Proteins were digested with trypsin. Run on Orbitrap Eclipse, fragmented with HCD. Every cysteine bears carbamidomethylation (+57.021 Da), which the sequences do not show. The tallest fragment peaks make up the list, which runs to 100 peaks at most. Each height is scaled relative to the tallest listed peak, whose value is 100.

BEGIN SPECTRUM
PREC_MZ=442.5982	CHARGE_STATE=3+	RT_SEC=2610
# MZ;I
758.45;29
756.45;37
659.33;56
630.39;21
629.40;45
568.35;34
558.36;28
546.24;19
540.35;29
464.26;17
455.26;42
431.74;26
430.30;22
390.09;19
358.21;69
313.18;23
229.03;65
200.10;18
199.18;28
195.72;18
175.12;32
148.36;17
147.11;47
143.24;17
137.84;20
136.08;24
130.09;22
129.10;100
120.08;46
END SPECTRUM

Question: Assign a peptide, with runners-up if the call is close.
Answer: KATGPLEAQALVK
Assignment confidence: 99%

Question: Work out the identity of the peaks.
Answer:
129.10,y1-H2O
130.09,y1-NH3
147.11,y1
358.21,b4
430.30,y4
455.26,b5
540.35,a6
558.36,y5
568.35,b6
629.40,y6
758.45,y7

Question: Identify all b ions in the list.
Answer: b4, b5 and b6.